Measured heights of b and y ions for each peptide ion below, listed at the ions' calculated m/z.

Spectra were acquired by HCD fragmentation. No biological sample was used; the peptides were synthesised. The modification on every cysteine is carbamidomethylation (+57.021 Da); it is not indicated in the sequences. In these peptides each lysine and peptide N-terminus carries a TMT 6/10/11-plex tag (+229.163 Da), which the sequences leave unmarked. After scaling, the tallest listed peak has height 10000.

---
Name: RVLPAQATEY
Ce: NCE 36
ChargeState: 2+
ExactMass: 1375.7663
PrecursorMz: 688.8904
mz_array: [182.08, 311.12, 383.76, 386.27, 412.17, 447.79, 483.31, 485.34, 533.83, 598.35, 695.48, 766.51, 894.57, 965.61, 1066.66, 1195.70]
intensity_array: [2100, 300, 1100, 1400, 200, 10000, 4399, 1000, 2200, 900, 300, 2600, 3501, 1400, 600, 500]
ion: ["y1", "y2", "b5++", "b1", "y3", "b6++", "b7++", "b2", "b8++", "b9++", "b4", "b5", "b6", "b7", "b8", "b9"]

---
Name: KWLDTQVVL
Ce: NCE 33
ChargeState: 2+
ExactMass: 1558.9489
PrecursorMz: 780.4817
mz_array: [231.17, 501.31, 551.84, 587.43, 615.87, 665.40, 714.93, 886.59, 1001.62, 1102.67, 1230.72, 1329.79]
intensity_array: [400, 3000, 900, 300, 10000, 9399, 4600, 100, 300, 200, 500, 200]
ion: ["y2", "b4++", "b5++", "b1", "b6++", "b7++", "b8++", "b3", "b4", "b5", "b6", "b7"]

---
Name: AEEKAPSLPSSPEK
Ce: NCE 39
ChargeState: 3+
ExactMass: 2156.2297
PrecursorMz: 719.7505
mz_array: [301.21, 301.69, 345.21, 376.28, 430.25, 437.25, 458.78, 493.79, 494.30, 505.32, 542.82, 559.29, 586.34, 602.37, 642.88, 689.40, 691.41, 734.92, 776.44, 778.44, 799.98, 864.50, 873.49, 891.49, 916.55, 929.02, 986.57, 987.59, 1073.60, 1170.66, 1171.67, 1241.69, 1284.76]
intensity_array: [1000, 1200, 500, 4700, 1500, 700, 2600, 500, 4600, 1100, 1200, 1500, 10000, 8198, 5000, 2900, 400, 800, 2300, 800, 200, 400, 8501, 200, 1400, 300, 800, 1801, 300, 1500, 1300, 200, 600]
ion: ["b1", "y3++", "y4++", "y1", "b2", "y6++", "b4++", "y7++", "b5++", "y2", "b6++", "b3", "b7++", "y3", "b8++", "y4", "b9++", "b10++", "y5", "b11++", "y11++", "y12++", "y6", "b13++", "b4", "y13++", "y7", "b5", "y8", "y9", "b7", "y10", "b8"]

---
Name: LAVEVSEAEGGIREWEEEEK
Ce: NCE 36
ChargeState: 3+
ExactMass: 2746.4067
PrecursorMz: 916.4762
mz_array: [343.25, 376.28, 414.29, 505.32, 513.36, 634.36, 642.40, 741.47, 763.40, 767.39, 770.93, 795.90, 828.50, 835.45, 892.45, 895.94, 957.55, 993.01, 1003.98, 1028.58, 1053.51, 1057.53, 1078.53, 1118.03, 1122.06, 1157.63, 1167.57, 1186.58, 1203.09, 1207.57, 1271.67]
intensity_array: [10000, 8701, 4299, 3301, 2800, 1400, 3799, 2000, 2000, 500, 700, 4199, 1500, 600, 1000, 2700, 2000, 1200, 2600, 1200, 3000, 700, 1500, 2400, 1500, 2000, 3301, 1500, 5400, 1100, 800]
ion: ["b1", "y1", "b2", "y2", "b3", "y3", "b4", "b5", "y4", "y10++", "b13++", "y11++", "b6", "b14++", "y5", "y13++", "b7", "b16++", "y15++", "b8", "y16++", "b17++", "y6", "y17++", "b18++", "b9", "y18++", "b19++", "y19++", "y7", "b11"]

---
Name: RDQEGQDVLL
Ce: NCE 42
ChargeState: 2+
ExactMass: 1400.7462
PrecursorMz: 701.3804
mz_array: [132.10, 245.19, 344.25, 386.27, 408.21, 472.24, 501.30, 529.76, 579.29, 635.83, 758.40, 815.42, 943.48, 1058.51, 1157.57]
intensity_array: [200, 400, 200, 100, 300, 800, 400, 10000, 500, 100, 100, 200, 200, 1700, 100]
ion: ["y1", "y2", "y3", "b1", "b5++", "b6++", "b2", "b7++", "b8++", "b9++", "b4", "b5", "b6", "b7", "b8"]